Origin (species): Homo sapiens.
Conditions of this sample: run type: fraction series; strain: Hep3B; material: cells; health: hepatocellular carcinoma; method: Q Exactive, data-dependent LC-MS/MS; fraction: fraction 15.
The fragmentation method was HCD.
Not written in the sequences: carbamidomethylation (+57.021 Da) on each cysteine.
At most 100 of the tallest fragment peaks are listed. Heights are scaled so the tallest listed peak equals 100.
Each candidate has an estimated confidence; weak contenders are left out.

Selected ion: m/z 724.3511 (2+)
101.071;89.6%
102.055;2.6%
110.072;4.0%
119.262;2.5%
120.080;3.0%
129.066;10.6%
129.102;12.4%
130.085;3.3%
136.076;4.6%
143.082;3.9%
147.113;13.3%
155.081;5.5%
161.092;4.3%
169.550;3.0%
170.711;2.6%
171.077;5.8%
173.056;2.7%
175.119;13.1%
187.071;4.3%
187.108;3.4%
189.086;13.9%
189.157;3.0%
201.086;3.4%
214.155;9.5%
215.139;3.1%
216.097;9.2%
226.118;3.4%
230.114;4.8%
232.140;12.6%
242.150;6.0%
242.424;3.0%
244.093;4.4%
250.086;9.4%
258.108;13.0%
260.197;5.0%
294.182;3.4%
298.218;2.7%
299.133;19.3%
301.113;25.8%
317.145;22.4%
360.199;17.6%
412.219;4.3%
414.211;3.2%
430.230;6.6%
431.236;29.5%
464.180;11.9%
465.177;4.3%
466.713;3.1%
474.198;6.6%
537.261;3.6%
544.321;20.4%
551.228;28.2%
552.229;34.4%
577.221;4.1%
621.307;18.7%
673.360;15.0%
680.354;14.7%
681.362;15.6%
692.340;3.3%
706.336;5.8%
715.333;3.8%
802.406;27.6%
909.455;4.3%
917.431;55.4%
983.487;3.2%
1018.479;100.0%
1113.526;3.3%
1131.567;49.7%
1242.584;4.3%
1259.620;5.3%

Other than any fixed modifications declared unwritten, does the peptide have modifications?
Modifications to report: none.

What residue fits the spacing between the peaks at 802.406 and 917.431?
Observed 115.025, residue mass 115.027, matched to aspartate (D).

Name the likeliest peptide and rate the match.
{"TSQLTDEELAQGR": "90%"}

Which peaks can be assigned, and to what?
y1 at 175.119 | y2 at 232.140 | y3 at 360.199 | y4 at 431.236 | y5 at 544.321 | y6 at 673.360 | y7 at 802.406 | y8 at 917.431 | y9 at 1018.479 | y10 at 1131.567 | y11 at 1259.620 | b2 at 189.086 | b3 at 317.145 | b4 at 430.230 | y4-NH3 at 414.211 | y11-NH3 at 1242.584 | y11-H2O²⁺ at 621.307 | b2-H2O at 171.077 | b3-H2O at 299.133 | b4-H2O at 412.219 | a2 at 161.092 | internal QL-CO at 214.155 | internal LT at 215.139 | internal SQ at 216.097 | internal QL at 242.150 | imm Q at 101.071 | imm E at 102.055